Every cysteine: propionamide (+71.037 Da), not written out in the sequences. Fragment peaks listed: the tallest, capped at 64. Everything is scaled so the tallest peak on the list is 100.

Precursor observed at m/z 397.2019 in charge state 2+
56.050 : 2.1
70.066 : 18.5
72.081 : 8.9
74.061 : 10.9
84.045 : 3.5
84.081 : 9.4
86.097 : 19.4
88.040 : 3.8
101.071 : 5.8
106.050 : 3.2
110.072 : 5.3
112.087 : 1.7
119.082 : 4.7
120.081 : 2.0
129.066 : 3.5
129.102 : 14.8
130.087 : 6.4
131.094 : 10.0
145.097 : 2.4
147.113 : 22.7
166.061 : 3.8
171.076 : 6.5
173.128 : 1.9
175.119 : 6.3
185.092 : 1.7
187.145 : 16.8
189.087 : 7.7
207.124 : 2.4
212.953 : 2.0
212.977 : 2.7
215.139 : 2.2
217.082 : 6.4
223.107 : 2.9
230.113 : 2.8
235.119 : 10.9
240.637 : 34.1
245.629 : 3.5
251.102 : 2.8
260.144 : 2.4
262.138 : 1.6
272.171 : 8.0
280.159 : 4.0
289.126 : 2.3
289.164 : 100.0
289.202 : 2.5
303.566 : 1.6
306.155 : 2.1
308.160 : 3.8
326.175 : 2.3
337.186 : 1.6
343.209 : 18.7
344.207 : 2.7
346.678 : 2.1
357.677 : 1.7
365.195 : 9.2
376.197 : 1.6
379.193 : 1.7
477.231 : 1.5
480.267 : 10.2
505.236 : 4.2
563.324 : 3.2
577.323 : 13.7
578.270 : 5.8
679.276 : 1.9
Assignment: TDPHAPR (prob. 99%)
PTMs: none
Calculated monoisotopic mass: 792.3879 Da
Explained intensity: 54%
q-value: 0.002
Measured neutral mass: 792.389 Da
Order not shown by the fragments: none
Annotated peaks: 175.119 [y1 +R]; 272.171 [y2 +P]; 343.209 [y3 +A]; 480.267 [y4 +H]; 240.637 [y4²⁺]; 577.323 [y5 +P]; 289.164 [y5²⁺]; 346.678 [y6²⁺ +D]; 217.082 [b2 +TD]; 74.061 [a1]; 189.087 [a2]; 207.124 [int PH-CO]; 235.119 [int PH]; 306.155 [int PHA]; 70.066 [P immonium]; 88.040 [D immonium]; 110.072 [H immonium]; 112.087 [R-NH3 immonium]

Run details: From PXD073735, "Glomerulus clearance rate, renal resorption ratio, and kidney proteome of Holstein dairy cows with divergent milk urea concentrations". Sample organism: Bos taurus. Recorded for this sample: strain: German Holstein; material: kidney cortex and medulla; medium: total mixed ration, 15% crude protein. Enzyme: trypsin. Which instrument? Q Exactive HF.